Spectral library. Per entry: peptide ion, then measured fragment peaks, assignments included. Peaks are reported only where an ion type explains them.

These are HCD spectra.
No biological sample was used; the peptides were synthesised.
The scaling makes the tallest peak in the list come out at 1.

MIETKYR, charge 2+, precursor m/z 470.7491
<peaks>
#1 (175.119 0.03) y(1)
#2 (217.137 0.83) a(2)
#3 (243.134 0.02) IE internal
#4 (245.132 0.25) b(2)
#5 (284.166 0.01) y(4)++
#6 (338.182 0.06) y(2)
#7 (339.682 0.16) y(5)-H2O++
#8 (348.687 0.09) y(5)++
#9 (374.174 0.05) b(3)
#10 (396.225 0.01) y(6)-H2O++
#11 (405.229 0.23) y(6)++
#12 (461.744 0.06) parent-H2O++
#13 (466.277 0.07) y(3)
#14 (475.223 0.01) b(4)
#15 (567.324 0.28) y(4)
#16 (678.355 0.06) y(5)-H2O
#17 (696.367 1.00) y(5)
#18 (809.451 0.20) y(6)
</peaks>
Conf.: 0.99